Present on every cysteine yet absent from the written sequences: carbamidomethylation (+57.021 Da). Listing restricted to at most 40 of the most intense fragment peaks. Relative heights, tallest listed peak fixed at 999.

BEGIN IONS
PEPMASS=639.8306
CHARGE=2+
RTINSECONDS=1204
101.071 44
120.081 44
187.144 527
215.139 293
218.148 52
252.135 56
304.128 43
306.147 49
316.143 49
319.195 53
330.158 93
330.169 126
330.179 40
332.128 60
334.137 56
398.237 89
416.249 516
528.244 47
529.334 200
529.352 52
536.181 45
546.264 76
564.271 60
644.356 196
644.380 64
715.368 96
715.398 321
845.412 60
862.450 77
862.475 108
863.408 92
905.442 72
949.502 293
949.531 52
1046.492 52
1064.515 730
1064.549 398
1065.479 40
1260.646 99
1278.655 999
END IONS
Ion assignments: immonium F (120.08), a2 (187.14), b2 (215.14), y2 (218.15), int SFA (306.15), y3 (319.20), b3 (330.17), int FAD (334.14), y4-H2O (398.24), y4 (416.25), y5 (529.33), b5-H2O (546.26), b5 (564.27), y6 (644.36), y7 (715.40), b8-H2O (845.41), y8 (862.48), b8 (863.41), y9 (949.50), y10-H2O (1046.49), y10 (1064.52), precursor (1278.66)
Peptide call: TLDSFADLPTAK
ID confidence: 0.99
PTMs: none
Formula: C57H91N13O20
Bond coverage: 9 of 11
Order taken from the database: T1-L2, A11-K12

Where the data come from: Sample conditions: organism: Mycobacterium bovis BCG; medium: Sauton medium; extract: SDS-PAGE gel band, in-gel trypsin digest. Peptides were generated by digestion with trypsin. Spectra from TripleTOF 5600.